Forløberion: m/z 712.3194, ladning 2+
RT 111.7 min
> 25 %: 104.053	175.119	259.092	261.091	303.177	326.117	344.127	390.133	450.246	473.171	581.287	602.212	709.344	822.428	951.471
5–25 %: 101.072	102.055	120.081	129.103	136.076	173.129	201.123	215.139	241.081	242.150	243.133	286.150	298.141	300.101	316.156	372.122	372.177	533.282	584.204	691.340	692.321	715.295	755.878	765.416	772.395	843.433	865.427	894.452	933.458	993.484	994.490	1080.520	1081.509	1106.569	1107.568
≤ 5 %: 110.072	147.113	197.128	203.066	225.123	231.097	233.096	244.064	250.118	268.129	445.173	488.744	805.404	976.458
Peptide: (-17.03)-QTMEEIQMFQR
Match confidence: confident
Modified residues: cyclisation to pyroglutamate on the N-terminus
Precursor error: -2.1 ppm
Share of listed intensity explained: 79%
Bonds covered: 8 of 10
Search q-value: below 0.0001
Protein match: Uncharacterized protein (NEMVEDRAFT_v1g243880, A7SA31)
Position in protein: 239-249
Protein's organism: Nematostella vectensis
Precursor neutral mass: 1422.624 Da
Order not shown by the fragments: Q1-M3
Assignments: 709.34 [y5] | 822.43 [y6] | 261.09 [int ME] | 581.29 [y4] | 259.09 [int EE] | 104.05 [Imm-M] | 344.13 [b3] | 450.25 [y3] | 951.47 [y7] | 175.12 [y1] | 473.17 [b4] | 390.13 [int MEE] | 303.18 [y2] | 326.12 [b3-H2O] | 602.21 [b5] | 215.14 [int EI-CO] | 120.08 [Imm-F] | 243.13 [int EI] | 241.08 [int EE-H2O] | 242.15 [int IQ] | 1080.52 [y8] | 102.06 [Imm-E] | 372.12 [int MEE-H2O] | 692.32 [y5-NH3] | 372.18 [int EEI] | 584.20 [b5-H2O] | 286.15 [y2-NH3] | 715.30 [b6] | 101.07 [Imm-Q] | 933.46 [y7-H2O] | 231.10 [int EE-CO] | 805.40 [y6-NH3] | 233.10 [int TM] | 445.17 [a4] | 225.12 [int EI-H2O]

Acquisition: Sample species: Nematostella vectensis. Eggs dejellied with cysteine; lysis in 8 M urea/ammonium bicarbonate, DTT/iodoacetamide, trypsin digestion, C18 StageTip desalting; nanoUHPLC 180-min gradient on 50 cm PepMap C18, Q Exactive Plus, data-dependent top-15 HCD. The digesting enzyme was trypsin. The spectra were recorded with HCD fragmentation.